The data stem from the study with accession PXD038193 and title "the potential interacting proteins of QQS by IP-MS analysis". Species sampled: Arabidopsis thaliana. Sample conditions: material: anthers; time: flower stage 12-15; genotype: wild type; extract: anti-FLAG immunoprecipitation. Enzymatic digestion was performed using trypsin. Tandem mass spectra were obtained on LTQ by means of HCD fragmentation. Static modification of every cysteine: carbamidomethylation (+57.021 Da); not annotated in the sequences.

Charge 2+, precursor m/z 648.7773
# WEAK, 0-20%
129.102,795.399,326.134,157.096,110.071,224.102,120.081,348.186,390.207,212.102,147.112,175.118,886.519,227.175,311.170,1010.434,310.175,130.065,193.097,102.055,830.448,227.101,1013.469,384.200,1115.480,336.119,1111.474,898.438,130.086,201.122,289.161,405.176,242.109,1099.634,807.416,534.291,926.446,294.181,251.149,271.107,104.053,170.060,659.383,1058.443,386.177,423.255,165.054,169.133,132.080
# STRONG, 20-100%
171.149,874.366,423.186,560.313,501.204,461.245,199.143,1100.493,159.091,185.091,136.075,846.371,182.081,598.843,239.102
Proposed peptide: RNDDFPEPSGY, probability 0.99
Molecular formula: C56H77N15O21
Error: -1.4 ppm
Matched intensity: 33%
Bonds covered: 6 of 10
Neutral mass: 1295.540 Da
Order not shown by the fragments: R1-D3, F5-E7
Peak assignments:
y1	182.081
y2	239.102
y3	326.134
y4	423.186
b3	386.177
b4	501.204
b7	874.366
b9	1058.443
b10	1115.480
y4-H2O	405.176
a7	846.371
imm. E	102.055
imm. F	120.081
imm. Y	136.075